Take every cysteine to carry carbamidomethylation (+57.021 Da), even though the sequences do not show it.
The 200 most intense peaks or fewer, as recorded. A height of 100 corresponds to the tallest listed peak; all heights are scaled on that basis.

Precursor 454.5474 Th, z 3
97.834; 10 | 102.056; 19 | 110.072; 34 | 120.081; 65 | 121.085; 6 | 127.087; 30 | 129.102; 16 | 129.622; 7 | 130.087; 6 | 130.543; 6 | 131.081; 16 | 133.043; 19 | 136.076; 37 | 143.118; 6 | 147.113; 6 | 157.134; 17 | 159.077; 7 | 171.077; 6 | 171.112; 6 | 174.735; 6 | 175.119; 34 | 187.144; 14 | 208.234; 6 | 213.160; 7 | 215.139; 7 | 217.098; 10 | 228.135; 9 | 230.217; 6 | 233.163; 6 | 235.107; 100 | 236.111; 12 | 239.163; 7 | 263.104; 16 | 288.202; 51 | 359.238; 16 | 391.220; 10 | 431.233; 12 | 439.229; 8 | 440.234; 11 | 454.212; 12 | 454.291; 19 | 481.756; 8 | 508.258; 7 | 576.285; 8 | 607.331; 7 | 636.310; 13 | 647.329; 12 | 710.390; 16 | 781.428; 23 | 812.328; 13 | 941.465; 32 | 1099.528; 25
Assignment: DFSACAGHIDLR - 0.99
Modifications: only the fixed ones | Elemental formula: C57H88N18O19S | Precursor error: +0.7 ppm | Matched intensity: 54% | Bonds covered: 6 of 11 | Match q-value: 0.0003 | Protein: Hydrogen cyanide synthase subunit HcnB (hcnB, Q9I1S2) | Position in protein: 69-80 | Order taken from the database: D1-F2, S3-A4, G7-D10
Annotation:
110.07	imm(H)
120.08	imm(F)
121.09	imm(F) isotope
131.08	internal SA-CO
133.04	imm(C(cam))
159.08	internal SA
175.12	y1
235.11	a2
236.11	a2 isotope
263.10	b2
288.20	y2
391.22	y7²⁺
710.39	y6
781.43	y7
941.47	y8
1099.53	y10

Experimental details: This one is from Pseudomonas aeruginosa BWHPSA046. Sample conditions: strain: PAO1; material: total cell lysate; extract: streptavidin enrichment of desthiobiotin-clicked proteins. Peptides were produced with trypsin as the protease. Acquisition was done on Q Exactive Plus. The software merged each recognised isotope cluster into one peak at charge 1.